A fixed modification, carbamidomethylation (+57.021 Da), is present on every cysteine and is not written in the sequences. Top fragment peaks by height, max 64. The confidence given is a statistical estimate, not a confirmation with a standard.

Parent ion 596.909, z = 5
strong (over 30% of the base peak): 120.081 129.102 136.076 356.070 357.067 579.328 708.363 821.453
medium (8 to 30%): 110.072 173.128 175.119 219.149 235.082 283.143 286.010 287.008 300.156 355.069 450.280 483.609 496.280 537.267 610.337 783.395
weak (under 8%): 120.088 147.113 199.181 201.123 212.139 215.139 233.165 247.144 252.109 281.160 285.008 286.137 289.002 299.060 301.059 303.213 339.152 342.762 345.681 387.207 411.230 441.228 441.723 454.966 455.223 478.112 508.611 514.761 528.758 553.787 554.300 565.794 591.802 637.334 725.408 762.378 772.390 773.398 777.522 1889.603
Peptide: FYNHPLHFVFNDTKLDAVLEEFKR with an M+1 precursor - high
Elemental formula: C141H203N35O37
Theoretical neutral mass: 2978.5079 Da
Bonds covered: 13 of 23
Protein's organism: Homo sapiens
Measured neutral mass: 2979.509 Da (M+1 peak)
Order not fixed by the main ion series: F1-L6, V9-D12, T13-K14, A17-V18
Fragment matches:
ion	m/z
imm H	110.072
imm F	120.081
imm Y	136.076
y1	175.119
int FV-CO	219.149
int FV	247.144
int NH	252.109
y4-H2O++	281.160
a2	283.143
int LDA	300.156
y2	303.213
y5-H2O++	345.681
y6++	411.230
y3	450.280
b7++	455.223
y12+++	483.609
y8++	496.280
b8++	528.758
y9++	553.787
y4	579.328
y10++	610.337
y5	708.363
b6	772.390
b6 iso1	773.398
y6	821.453

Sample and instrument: The sample was sourced from Homo sapiens. Enzymatic digestion was performed using trypsin. The peptide ions were fragmented by HCD.